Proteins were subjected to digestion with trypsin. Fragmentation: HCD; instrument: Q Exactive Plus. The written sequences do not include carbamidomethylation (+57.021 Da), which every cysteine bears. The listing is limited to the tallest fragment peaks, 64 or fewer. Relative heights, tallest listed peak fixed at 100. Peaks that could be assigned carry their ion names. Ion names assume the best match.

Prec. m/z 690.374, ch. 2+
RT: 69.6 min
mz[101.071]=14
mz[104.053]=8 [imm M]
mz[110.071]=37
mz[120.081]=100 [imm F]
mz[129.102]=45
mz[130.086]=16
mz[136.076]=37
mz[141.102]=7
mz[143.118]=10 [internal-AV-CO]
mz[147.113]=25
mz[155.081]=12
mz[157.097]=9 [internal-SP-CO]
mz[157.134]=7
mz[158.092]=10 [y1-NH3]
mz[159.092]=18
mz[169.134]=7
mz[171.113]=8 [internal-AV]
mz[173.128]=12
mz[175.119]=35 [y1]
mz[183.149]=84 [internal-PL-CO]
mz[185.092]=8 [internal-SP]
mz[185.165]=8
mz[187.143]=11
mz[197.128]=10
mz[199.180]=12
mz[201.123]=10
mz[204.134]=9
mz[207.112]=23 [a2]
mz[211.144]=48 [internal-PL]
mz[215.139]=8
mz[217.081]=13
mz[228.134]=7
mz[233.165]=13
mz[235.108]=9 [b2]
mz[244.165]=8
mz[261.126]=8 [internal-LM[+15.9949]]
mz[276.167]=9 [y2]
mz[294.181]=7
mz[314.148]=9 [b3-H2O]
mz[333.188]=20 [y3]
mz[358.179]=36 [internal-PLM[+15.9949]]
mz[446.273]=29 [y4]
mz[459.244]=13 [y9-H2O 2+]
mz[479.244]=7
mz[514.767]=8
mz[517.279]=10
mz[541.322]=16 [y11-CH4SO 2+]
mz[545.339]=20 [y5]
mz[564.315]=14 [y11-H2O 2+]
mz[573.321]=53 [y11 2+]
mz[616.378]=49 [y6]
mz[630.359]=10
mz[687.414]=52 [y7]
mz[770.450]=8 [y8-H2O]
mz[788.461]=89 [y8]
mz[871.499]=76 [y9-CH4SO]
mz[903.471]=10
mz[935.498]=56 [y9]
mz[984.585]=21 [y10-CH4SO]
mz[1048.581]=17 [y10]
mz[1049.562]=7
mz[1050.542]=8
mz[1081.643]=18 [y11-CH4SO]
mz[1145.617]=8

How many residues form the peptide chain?
Residue count: 13.

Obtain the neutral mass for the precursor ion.
Mass (neutral) 1378.733 Da, computed as (m/z − 1.00728) × 2.

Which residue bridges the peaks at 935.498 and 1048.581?
Taking the difference yields 113.083, in agreement with leucine or isoleucine (L/I), residue mass 113.084.

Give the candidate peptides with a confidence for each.
FSPLM[+15.9949]TAAVLGTR (almost certain)

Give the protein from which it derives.
Pyridoxal-dependent decarboxylase domain-containing protein 1 (PDXDC1, Q6P996), residues 459 to 471.